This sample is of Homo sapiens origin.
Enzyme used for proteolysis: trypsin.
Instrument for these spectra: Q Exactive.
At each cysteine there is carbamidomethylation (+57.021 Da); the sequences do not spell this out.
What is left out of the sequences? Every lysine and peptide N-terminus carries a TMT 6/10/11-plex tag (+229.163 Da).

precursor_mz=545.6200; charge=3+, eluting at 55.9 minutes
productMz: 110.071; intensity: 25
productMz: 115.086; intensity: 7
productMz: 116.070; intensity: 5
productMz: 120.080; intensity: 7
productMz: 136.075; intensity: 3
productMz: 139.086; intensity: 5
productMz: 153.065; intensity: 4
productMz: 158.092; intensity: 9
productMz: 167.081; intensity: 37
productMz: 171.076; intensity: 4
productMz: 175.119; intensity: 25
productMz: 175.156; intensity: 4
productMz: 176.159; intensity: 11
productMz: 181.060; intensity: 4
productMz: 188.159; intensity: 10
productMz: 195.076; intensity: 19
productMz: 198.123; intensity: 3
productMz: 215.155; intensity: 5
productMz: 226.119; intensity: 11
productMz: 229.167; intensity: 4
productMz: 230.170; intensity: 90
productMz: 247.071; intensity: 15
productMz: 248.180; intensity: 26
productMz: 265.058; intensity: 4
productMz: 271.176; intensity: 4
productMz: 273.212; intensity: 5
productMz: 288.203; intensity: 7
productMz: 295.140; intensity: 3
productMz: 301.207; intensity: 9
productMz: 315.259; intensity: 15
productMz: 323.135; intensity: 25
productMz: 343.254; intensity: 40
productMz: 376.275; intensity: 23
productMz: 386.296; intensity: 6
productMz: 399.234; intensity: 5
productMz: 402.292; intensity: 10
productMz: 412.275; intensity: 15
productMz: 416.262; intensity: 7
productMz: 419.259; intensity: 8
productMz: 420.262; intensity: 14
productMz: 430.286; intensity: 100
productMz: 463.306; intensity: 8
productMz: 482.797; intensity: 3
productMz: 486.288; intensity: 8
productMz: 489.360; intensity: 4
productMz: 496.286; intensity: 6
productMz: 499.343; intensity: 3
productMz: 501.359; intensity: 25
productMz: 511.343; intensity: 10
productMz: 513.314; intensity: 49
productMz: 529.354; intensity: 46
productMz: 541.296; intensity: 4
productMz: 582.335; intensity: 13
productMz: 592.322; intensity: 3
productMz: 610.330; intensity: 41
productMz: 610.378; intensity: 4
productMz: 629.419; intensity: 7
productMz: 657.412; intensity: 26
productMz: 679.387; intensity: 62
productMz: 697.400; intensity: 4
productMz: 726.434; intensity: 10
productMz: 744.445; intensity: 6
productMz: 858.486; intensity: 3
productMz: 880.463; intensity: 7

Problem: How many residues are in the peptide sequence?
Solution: Residue count: 12.

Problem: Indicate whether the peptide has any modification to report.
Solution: Yes. Modification list: phosphorylation on S8.

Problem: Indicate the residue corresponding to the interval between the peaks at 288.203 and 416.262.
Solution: Observed 128.059, residue mass 128.059, matched to glutamine (Q).

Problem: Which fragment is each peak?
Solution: 175.119 y1 +R, 288.203 y2 +L, 416.262 y3 +Q, 513.314 y4 +P, 343.254 b1 +L, 430.286 b2 +S, 529.354 b3 +V, 657.412 b4 +Q, 744.445 b5 +S, 858.486 b6 +N, 158.092 y1-NH3, 271.176 y2-NH3, 399.234 y3-NH3, 496.286 y4-NH3, 582.335 y5-H3PO4, 679.387 y6-H3PO4, 880.463 y8-H3PO4, 412.275 b2-H2O, 511.343 b3-H2O, 726.434 b5-H2O, 315.259 a1, 402.292 a2, 501.359 a3, 629.419 a4, 198.123 int. PQ-CO, 226.119 int. PQ, 265.058 int. PS[+79.9663], 230.170 whole tag

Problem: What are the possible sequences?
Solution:
- LSVQSNPS[+79.9663]PQLR (confidence 99%)

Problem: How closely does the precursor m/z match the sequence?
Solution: m/z calculated: 545.6203. Resulting error: -0.6 ppm.

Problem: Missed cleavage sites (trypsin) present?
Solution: Zero.

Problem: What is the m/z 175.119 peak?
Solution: The m/z 175.119 peak is y1, meaning the last residue (R), charge 1+.